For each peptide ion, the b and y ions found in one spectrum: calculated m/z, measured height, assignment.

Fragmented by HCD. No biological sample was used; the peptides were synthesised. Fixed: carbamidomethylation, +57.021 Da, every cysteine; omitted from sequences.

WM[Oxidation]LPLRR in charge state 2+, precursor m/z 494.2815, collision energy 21
175.119/100 [y1]
334.122/39 [b2]
401.242/23 [y6(2+)]
447.206/35 [b3]
541.357/53 [y4]
654.441/49 [y5]
813.444/71 [b6]

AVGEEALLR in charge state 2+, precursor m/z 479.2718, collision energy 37
171.113/23 [b2]
175.119/28 [y1]
228.134/6 [b3]
288.203/9 [y2]
357.177/1 [b4]
401.287/8 [y3]
472.324/25 [y4]
486.219/1 [b5]
601.367/28 [y5]
730.409/7 [y6]
787.431/100 [y7]
886.499/2 [y8]

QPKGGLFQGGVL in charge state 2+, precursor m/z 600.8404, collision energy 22
132.102/29 [y1]
231.170/21 [y2]
288.192/4 [y3]
345.213/13 [y4]
428.737/2 [b8(2+)]
457.248/4 [b9(2+)]
473.272/15 [y5]
485.759/37 [b10(2+)]
535.293/100 [b11(2+)]
536.811/3 [y11(2+)]
581.341/3 [b6]
620.340/11 [y6]
728.409/6 [b7]
856.468/10 [b8]
913.489/5 [b9]
970.510/19 [b10]
1069.579/8 [b11]

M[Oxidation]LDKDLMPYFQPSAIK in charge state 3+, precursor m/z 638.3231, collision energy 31
147.113/26 [y1]
260.197/10 [y2]
261.127/39 [b2]
331.234/4 [y3]
366.683/4 [b6(2+)]
376.154/8 [b3]
432.204/3 [b7(2+)]
477.258/4 [y8(2+)]
480.730/6 [b8(2+)]
504.249/5 [b4]
515.319/100 [y5]
525.785/50 [y9(2+)]
591.305/3 [y10(2+)]
619.276/22 [b5]
643.377/12 [y6]
705.360/4 [y12(2+)]
732.360/62 [b6]
748.352/3 [b12(2+)]
790.446/70 [y7]
863.400/45 [b7]
883.463/2 [y15(2+)]
953.509/29 [y8]
1050.562/70 [y9]
1123.516/6 [b9]

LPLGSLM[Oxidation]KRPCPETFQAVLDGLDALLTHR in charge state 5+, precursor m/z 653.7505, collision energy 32
175.119/20 [y1]
211.144/30 [b2]
263.658/2 [y4(2+)]
312.178/19 [y2]
320.200/5 [y5(2+)]
324.228/5 [b3]
355.719/5 [y6(2+)]
381.250/3 [b4]
413.226/58 [y3]
413.233/58 [y7(2+)]
456.249/3 [b12(3+)]
469.775/3 [y8(2+)]
498.285/45 [y9(2+)]
507.951/4 [y14(3+)]
526.310/55 [y4]
532.946/18 [b14(3+)]
555.799/59 [y10(2+)]
581.969/11 [b15(3+)]
612.341/100 [y11(2+)]
624.655/14 [b16(3+)]
639.394/30 [y5]
648.334/7 [b17(3+)]
661.875/40 [y12(2+)]
697.394/47 [y13(2+)]
710.431/40 [y6]
748.392/16 [b13(2+)]
761.423/16 [y14(2+)]
776.401/5 [b21(3+)]
798.915/53 [b14(2+)]
825.458/62 [y7]
846.448/4 [y22(3+)]
872.450/47 [b15(2+)]
936.479/23 [b16(2+)]
938.542/8 [y8]
971.997/31 [b17(2+)]
995.563/26 [y9]
1021.532/9 [b18(2+)]
1110.590/31 [y10]
1223.674/16 [y11]
1322.743/3 [y12]

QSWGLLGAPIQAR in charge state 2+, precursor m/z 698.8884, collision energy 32
175.119/5 [y1]
216.098/9 [b2]
246.156/3 [y2]
374.215/3 [y3]
402.177/5 [b3]
413.251/1 [y8(2+)]
459.199/4 [b4]
487.299/1 [y4]
572.283/2 [b5]
584.352/38 [y5]
591.343/1 [y11(2+)]
655.389/15 [y6]
712.410/100 [y7]
813.425/1 [b8]
825.494/60 [y8]
938.578/14 [y9]
995.600/35 [y10]
1181.679/16 [y11]
1268.711/2 [y12]

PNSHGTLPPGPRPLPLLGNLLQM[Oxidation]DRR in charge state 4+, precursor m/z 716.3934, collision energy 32
166.114/96 [y2(2+)]
175.119/28 [y1]
212.103/39 [b2]
299.135/24 [b3]
331.220/13 [y2]
354.177/4 [b7(2+)]
436.194/19 [b4]
493.215/4 [b5]
531.280/5 [y8(2+)]
582.333/5 [b17(3+)]
594.263/7 [b6]
606.318/6 [b12(2+)]
639.355/8 [b19(3+)]
654.844/7 [b13(2+)]
672.874/5 [y11(2+)]
707.347/37 [b7]
719.409/34 [y19(3+)]
757.104/14 [y20(3+)]
757.430/14 [b22(3+)]
790.786/13 [y21(3+)]
809.793/100 [y22(3+)]
816.454/15 [b16(2+)]
826.469/8 [y14(2+)]
855.480/36 [y23(3+)]
884.490/31 [y24(3+)]
958.529/11 [b19(2+)]
1266.673/7 [b24(2+)]